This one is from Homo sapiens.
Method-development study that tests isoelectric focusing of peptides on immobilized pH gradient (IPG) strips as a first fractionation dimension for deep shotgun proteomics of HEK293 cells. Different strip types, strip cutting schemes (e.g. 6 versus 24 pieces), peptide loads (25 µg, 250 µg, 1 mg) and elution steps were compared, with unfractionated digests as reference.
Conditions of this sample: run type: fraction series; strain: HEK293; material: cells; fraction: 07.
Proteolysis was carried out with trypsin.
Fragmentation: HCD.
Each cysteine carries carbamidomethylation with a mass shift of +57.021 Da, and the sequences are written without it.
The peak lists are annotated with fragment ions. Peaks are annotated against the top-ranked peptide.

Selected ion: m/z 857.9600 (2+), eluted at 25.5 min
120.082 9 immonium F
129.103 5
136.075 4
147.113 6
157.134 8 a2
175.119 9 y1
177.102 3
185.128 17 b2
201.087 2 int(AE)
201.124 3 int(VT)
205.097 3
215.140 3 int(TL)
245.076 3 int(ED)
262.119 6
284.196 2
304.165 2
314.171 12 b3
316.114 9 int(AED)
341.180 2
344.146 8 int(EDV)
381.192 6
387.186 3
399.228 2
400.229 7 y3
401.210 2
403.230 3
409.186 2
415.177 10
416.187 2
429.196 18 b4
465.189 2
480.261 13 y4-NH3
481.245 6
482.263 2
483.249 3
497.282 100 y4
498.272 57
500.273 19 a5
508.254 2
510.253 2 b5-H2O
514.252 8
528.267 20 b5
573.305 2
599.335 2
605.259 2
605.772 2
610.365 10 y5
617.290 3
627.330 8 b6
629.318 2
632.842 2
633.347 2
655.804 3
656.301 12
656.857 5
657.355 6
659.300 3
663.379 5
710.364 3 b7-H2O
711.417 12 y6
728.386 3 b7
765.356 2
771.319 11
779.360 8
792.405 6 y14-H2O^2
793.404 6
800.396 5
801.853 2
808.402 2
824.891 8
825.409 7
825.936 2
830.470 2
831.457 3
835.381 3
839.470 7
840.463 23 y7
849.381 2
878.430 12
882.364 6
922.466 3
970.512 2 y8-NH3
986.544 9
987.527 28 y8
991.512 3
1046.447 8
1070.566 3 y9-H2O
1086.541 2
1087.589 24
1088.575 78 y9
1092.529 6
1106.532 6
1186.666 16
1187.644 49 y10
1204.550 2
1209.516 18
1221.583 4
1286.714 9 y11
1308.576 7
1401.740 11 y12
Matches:
* LAEDVVTFQ[+0.9840]TLPPQR - 99%
Modifications: deamidation on Q9
Molecular formula: C77H123N19O25
Explained intensity: 56%
Backbone bonds with an ion: 12 of 14
Order taken from the database: L1-A2, P13-Q14